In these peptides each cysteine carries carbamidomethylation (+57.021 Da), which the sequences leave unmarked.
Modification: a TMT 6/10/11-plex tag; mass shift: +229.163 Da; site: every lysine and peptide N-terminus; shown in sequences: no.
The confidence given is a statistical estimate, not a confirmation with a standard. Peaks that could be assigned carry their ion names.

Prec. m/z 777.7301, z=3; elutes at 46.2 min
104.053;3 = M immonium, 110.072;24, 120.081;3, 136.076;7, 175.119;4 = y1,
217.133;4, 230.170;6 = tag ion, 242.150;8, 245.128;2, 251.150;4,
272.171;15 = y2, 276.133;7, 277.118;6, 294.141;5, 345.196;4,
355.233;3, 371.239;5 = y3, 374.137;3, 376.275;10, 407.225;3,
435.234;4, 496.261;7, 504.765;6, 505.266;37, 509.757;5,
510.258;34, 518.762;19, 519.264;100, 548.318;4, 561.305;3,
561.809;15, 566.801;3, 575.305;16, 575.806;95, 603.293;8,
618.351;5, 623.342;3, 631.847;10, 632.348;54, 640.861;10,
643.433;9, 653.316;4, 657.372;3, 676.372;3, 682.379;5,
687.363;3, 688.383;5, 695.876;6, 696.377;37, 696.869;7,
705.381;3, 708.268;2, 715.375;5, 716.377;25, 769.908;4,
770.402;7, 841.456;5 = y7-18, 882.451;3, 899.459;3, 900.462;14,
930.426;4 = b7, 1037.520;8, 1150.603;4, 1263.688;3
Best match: LNDDAGDAETVAAM(ox)DLLVPR (confidence 90%)
Mods: oxidation on M14
Cleavages seen: 4 of 19
Protein match: Asparagine--tRNA ligase (asnS, A0A6P1ZBL7)
Position in protein: 363-382
Organism: Oceanidesulfovibrio marinus
Measured neutral mass: 2330.168 Da

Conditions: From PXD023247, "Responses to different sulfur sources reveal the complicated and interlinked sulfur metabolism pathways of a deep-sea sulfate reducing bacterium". The material is from Oceanidesulfovibrio marinus. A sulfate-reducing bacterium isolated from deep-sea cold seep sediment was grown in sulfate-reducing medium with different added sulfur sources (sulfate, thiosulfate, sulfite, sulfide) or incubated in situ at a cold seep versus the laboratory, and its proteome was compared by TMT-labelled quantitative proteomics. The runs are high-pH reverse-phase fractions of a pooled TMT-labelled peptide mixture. Conditions of this sample: run type: fraction series; strain: CS1; material: cells. The protease here was trypsin. Fragmentation was carried out by HCD, with Q Exactive Plus as the instrument.